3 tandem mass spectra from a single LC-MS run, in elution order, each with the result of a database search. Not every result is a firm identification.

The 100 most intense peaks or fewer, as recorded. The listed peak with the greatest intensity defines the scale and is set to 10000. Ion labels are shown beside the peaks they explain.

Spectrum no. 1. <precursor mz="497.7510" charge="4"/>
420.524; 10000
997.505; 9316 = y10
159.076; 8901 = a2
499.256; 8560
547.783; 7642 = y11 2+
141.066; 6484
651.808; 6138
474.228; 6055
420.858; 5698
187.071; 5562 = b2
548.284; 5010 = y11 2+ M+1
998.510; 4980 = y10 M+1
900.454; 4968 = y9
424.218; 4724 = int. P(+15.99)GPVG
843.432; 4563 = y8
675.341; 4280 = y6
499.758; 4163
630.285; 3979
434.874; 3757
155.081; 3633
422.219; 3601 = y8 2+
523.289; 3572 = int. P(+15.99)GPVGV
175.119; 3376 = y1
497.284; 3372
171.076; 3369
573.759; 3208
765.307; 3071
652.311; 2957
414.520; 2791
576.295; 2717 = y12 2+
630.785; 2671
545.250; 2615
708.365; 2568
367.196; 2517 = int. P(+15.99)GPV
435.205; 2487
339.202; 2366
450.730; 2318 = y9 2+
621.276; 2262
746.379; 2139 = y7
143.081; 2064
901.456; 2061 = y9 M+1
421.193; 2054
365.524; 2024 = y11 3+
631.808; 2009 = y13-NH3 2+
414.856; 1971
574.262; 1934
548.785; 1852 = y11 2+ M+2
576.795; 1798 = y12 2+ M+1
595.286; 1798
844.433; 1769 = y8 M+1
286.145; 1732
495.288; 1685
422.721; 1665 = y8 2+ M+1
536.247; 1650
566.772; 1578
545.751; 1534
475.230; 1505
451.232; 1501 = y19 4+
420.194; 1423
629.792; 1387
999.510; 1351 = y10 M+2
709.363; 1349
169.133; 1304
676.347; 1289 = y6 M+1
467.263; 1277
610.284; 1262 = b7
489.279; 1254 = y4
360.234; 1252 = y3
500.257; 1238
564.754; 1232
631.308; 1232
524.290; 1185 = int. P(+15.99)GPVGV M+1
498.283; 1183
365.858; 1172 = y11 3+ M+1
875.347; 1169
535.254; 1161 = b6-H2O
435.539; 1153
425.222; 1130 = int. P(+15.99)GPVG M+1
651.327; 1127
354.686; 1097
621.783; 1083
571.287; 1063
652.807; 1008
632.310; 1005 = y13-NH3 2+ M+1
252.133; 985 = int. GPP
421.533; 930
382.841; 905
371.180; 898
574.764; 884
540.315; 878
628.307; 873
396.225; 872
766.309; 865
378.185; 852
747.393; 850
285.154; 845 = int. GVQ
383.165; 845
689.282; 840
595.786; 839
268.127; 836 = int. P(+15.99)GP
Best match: GEP(+15.99)GPVGVQGPPGPAGEEGKR (prob. 60%) / GEPGP(+15.99)VGVQGPPGPAGEEGKR (prob. 10%) / something else (prob. 30%)

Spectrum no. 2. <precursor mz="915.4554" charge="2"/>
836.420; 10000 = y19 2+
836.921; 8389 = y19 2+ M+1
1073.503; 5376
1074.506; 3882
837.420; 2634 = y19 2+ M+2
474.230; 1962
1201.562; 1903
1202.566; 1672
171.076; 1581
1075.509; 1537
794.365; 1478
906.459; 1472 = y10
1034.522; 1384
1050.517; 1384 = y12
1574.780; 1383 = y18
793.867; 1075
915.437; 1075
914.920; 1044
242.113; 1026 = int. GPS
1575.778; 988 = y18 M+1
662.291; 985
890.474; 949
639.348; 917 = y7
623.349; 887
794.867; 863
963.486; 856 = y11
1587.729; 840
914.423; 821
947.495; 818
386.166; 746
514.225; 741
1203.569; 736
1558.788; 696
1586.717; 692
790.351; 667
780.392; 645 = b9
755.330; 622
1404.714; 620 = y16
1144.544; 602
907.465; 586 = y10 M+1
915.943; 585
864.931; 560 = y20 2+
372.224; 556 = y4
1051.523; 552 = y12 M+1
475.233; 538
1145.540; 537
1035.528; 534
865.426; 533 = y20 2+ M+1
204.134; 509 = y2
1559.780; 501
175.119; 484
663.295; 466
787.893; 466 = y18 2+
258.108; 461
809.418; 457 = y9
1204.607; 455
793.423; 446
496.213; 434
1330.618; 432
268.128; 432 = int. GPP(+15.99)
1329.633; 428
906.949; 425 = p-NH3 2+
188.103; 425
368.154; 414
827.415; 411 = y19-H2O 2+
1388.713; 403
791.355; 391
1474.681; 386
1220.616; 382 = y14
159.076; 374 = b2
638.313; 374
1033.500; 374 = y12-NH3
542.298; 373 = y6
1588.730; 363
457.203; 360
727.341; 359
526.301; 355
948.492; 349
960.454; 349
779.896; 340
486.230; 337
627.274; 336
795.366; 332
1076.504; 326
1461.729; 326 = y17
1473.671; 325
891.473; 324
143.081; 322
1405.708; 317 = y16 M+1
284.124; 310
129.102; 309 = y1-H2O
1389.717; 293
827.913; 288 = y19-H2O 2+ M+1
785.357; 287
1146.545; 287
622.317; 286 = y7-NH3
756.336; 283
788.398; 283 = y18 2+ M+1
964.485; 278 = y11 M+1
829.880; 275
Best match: TGPP(+15.99)GPSGISGPP(+15.99)GPP(+15.99)GPAGK (prob. 60%) / TGPP(+15.99)GPSGISGPP(+15.99)GP(+15.99)PGPAGK (prob. 5%) / something else (prob. 35%)

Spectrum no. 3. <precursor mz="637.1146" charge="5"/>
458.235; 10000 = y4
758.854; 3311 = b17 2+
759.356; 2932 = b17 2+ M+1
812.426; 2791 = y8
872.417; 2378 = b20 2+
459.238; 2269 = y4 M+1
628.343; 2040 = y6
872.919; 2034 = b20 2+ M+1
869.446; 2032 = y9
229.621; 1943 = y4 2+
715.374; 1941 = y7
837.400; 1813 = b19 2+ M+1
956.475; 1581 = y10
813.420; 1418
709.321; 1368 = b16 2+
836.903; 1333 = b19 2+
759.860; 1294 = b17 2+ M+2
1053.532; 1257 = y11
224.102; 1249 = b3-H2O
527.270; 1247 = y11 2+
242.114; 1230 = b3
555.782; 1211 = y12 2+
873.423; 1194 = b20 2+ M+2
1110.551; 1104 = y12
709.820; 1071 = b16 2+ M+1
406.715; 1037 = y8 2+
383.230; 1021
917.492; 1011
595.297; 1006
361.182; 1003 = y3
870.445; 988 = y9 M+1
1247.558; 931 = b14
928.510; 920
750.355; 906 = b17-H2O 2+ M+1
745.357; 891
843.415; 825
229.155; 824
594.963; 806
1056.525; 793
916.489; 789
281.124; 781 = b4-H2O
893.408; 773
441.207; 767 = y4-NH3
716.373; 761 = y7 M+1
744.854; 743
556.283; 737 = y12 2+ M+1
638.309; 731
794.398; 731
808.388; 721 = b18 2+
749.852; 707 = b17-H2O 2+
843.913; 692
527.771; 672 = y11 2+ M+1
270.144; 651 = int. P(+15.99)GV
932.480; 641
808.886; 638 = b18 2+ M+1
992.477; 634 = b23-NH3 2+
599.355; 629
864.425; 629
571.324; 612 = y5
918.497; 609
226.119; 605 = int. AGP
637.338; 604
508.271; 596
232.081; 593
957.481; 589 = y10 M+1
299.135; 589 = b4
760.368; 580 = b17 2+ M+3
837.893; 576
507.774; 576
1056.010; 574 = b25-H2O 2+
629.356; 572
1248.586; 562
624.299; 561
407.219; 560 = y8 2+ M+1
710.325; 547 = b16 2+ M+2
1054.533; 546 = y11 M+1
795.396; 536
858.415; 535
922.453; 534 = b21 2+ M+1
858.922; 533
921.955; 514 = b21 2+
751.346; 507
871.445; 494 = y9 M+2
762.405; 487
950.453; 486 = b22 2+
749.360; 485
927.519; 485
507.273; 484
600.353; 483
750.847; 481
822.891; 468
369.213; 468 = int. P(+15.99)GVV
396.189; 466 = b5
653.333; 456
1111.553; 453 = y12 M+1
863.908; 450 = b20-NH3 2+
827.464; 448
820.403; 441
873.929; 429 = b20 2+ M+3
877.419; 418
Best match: GPSGPPGPDGNKGEP(+15.99)GVVGAVGTAGPSGPSGLPGER (prob. 70%) / something else (prob. 30%)

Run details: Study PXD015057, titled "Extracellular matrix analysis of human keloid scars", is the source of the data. Sample origin: Homo sapiens. De-epithelialized dermis sequentially extracted with 0.5 M NaCl, 0.08% SDS (not analysed) and 4 M GuHCl; deglycosylation in O18-water, reduction, alkylation, acetone precipitation, trypsin digestion, C18 cleanup; nanoLC Q Exactive Plus DDA top-15, label-free. The peptides come from proteins digested with trypsin.